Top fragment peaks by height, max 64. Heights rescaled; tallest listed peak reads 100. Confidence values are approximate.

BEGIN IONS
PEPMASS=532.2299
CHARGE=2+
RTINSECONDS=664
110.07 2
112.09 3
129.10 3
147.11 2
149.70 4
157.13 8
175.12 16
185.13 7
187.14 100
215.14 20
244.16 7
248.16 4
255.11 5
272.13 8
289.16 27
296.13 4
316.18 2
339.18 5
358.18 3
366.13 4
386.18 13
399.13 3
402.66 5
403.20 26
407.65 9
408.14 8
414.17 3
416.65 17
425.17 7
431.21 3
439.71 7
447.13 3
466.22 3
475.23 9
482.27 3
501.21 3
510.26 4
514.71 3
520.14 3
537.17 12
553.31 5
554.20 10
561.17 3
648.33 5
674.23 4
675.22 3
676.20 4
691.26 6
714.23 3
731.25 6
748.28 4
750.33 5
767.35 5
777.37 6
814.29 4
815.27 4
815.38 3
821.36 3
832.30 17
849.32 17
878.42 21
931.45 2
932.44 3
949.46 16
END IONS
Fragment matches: 175.12 (y1), 289.16 (y2), 403.20 (y3), 554.20 (y4), 691.26 (y5), 748.28 (y6), 849.32 (y7), 425.17 (y7++), 215.14 (b2), 316.18 (b3), 510.26 (b5), 272.13 (y2-NH3), 386.18 (y3-NH3), 537.17 (y4-NH3), 674.23 (y5-NH3), 731.25 (y6-NH3), 366.13 (y6-NH3++), 832.30 (y7-NH3), 416.65 (y7-NH3++), 187.14 (a2), 482.27 (a5), 296.13 (int TGH), 447.13 (int TGHC(triox)), 110.07 (imm H), 112.09 (imm R-NH3)
Top candidate: TITGHC(triox)NNR
Match confidence: 90%
Molecular formula: C39H66N16O17S | Calculated mass: 1062.4513 Da | Bond coverage: 7 of 8 | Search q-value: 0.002 | From protein: Myeloperoxidase (Mpo, P11247) | Protein positions: 149-157 | Taxon: Mus musculus | Measured neutral mass: 1062.445 Da | Residues whose order the peaks leave open: T1-I2

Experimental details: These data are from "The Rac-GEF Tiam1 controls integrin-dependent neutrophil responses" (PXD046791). Sample species: Mus musculus. The study asks how the Rac-GEF Tiam1 controls neutrophil adhesion, migration and effector responses. Proteins binding nucleotide-free GST-Rac1-G15A were pulled down from fMLP-stimulated wild type and Tiam1 knockout mouse neutrophils and identified by mass spectrometry. The sample: material: neutrophils; treatment: fMLP; bait GST-Rac1-G15A; extract: GST-Rac1-G15A pull-down, high-pH reversed-phase fractions. Proteins were digested with trypsin. Fragmentation was carried out by HCD, with Orbitrap Fusion Lumos as the instrument.